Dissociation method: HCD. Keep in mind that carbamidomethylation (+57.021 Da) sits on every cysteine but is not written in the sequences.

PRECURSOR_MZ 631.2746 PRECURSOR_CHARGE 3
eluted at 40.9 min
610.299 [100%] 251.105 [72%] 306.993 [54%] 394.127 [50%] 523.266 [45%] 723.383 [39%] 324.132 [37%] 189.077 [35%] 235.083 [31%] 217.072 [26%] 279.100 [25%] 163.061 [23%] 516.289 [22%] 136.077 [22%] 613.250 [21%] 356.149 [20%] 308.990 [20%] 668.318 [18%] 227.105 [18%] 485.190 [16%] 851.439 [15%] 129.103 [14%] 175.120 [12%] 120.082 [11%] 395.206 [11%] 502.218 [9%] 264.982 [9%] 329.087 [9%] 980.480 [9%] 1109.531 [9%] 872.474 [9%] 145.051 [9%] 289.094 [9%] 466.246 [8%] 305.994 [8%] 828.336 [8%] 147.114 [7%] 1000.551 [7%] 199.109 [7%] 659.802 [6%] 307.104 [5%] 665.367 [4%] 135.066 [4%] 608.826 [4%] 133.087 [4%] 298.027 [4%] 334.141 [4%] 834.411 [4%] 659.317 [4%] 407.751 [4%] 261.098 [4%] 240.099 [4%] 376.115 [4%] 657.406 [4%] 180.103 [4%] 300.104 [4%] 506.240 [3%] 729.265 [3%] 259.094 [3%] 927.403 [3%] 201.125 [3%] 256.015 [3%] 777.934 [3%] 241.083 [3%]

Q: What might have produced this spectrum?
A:
1. DYDYPEEEQLSGAGYR	0.99

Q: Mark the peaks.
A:
- 610.299: y6
- 251.105: a2
- 394.127: b3
- 523.266: y5
- 723.383: y7
- 279.100: b2
- 136.077: imm. Y
- 613.250: internal PEEEQ
- 356.149: internal PEE
- 668.318: y12^2
- 227.105: internal PE
- 485.190: internal PEEE
- 851.439: y8
- 175.120: y1
- 395.206: y3
- 980.480: y9
- 1109.531: y10
- 466.246: y4
- 199.109: internal PE-CO
- 659.802: y12-NH3^2
- 834.411: y8-NH3
- 659.317: y12-H2O^2
- 376.115: b3-H2O
- 506.240: y5-NH3
- 259.094: internal EE
- 201.125: internal LS
- 241.083: internal EE-H2O

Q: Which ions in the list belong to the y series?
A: y1, y3, y4, y5, y6, y7, y8, y9, y10 and y12.

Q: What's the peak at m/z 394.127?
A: m/z 394.127, ion b3, the first 3 residues (DYD), charge 1+.

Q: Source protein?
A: EP300-interacting inhibitor of differentiation 1 (EID1, Q9Y6B2), residues 108 to 123.